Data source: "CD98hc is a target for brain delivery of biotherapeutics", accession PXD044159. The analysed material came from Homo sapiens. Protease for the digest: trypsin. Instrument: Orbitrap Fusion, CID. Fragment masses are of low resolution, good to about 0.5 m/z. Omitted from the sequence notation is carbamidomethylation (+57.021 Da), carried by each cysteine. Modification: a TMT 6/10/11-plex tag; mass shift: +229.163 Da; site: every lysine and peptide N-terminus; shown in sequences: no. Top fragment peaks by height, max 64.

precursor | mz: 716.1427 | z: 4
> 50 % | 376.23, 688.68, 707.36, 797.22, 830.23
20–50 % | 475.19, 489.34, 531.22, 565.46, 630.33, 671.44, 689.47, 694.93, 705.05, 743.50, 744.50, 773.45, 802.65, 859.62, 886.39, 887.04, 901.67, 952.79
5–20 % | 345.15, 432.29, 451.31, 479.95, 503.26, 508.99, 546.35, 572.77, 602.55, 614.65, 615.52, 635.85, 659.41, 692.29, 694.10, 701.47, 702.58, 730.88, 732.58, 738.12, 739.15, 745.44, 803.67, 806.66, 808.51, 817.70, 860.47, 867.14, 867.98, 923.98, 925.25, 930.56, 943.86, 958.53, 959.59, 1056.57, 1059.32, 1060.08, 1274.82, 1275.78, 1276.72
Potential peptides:
  ETTGIQVWNEVFVIDRPNGTK, probability 99%
Formula: C123[13C]8H207N31[15N]2O38 | Protein: Atlastin-2 (ATL2, Q8NHH9) | Residues: 146-166 | Observed mass: 2860.542 Da | Residues whose order the peaks leave open: E1-V7, W8-N9, P17-T20
Annotated peaks: y10^2 = 688.68 | y1 = 376.23 | y12^2 = 802.65 | y8^2 = 565.46 | b6 or y13^2 = 859.62 | y14^2 = 952.79 | y6 = 901.67 | b7 = 958.53 | y11^2 = 738.12 | b13^2 = 867.14 | b12^2 = 817.70 | y7^2 = 508.99 | b16^2 = 1059.32 | b7+i = 959.59 | a2 = 432.29